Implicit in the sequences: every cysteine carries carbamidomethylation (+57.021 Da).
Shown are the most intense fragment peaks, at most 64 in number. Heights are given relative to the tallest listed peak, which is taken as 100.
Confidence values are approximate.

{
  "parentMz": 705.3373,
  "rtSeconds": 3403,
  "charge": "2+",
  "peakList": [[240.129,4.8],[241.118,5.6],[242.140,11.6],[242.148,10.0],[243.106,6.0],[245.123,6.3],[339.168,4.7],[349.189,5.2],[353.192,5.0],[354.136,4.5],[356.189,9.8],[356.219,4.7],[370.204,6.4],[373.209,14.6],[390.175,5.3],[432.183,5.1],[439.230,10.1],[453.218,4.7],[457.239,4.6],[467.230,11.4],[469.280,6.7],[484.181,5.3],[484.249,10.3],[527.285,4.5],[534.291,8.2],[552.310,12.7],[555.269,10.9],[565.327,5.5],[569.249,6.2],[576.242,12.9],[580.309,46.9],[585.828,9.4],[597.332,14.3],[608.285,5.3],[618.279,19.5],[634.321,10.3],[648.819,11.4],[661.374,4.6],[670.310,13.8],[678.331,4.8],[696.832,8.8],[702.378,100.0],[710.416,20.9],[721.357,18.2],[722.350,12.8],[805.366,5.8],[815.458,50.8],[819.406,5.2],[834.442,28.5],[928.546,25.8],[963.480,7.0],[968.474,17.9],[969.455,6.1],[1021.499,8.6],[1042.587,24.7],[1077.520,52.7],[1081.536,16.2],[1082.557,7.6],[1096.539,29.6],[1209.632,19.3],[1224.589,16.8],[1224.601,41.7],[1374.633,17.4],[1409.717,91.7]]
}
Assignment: GQFGGELSFNPEK [0.99]
Chemical formula: C63H92N16O21; Calculated mass: 1408.6623 Da; Error: -1.6 ppm; Share of listed intensity explained: 18%; Bond coverage: 8 of 12; Precursor neutral mass: 1408.660 Da
Peaks accounted for: y10 1077.52, y7 834.44, y6 721.36, y11 1224.59, y3 373.21, b6 576.24, y5 634.32, p-17(2+) 696.83, y8 963.48, b4 390.18

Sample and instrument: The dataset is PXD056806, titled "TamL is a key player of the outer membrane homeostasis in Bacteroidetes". organism=Flavobacterium johnsoniae. Conditions of this sample: medium: CYE medium. The proteins were cleaved with trypsin. MS/MS acquired on timsTOF Pro.